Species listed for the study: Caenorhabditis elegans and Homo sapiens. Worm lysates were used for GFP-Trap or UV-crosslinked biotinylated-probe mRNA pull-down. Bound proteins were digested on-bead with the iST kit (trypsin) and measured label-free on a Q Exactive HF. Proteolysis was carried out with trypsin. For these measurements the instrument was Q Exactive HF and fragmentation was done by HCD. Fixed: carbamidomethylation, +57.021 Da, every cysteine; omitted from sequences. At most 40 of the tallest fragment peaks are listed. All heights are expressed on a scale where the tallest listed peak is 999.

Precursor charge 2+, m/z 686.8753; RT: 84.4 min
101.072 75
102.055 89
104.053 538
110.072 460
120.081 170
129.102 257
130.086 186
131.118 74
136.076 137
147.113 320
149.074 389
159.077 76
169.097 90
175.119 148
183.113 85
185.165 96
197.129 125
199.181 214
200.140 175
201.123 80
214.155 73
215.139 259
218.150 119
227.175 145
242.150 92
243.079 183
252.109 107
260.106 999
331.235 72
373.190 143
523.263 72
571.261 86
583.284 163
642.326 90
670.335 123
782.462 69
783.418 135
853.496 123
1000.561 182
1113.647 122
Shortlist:
1. MQIFATNHVIAK (high, 99%)
Modifications: none | Molecular formula: C62H101N17O16S | Calculated mass: 1371.7333 Da | Mass error: +2.0 ppm | Explained intensity: 64% | Bonds covered: 7 of 11 | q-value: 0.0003 | Residues whose order the peaks leave open: M1-Q2, T6-V9
Matched peaks: 101.072 = immonium Q | 104.053 = immonium M | 110.072 = immonium H | 120.081 = immonium F | 129.102 = y1-H2O | 130.086 = y1-NH3 | 147.113 = y1 | 200.140 = y2-H2O | 201.123 = y2-NH3 | 214.155 = int. QI-CO | 218.150 = y2 | 242.150 = int. QI | 243.079 = b2-NH3 | 252.109 = int. NH | 260.106 = b2 | 331.235 = y3 | 373.190 = b3 | 782.462 = y7 | 853.496 = y8 | 1000.561 = y9 | 1113.647 = y10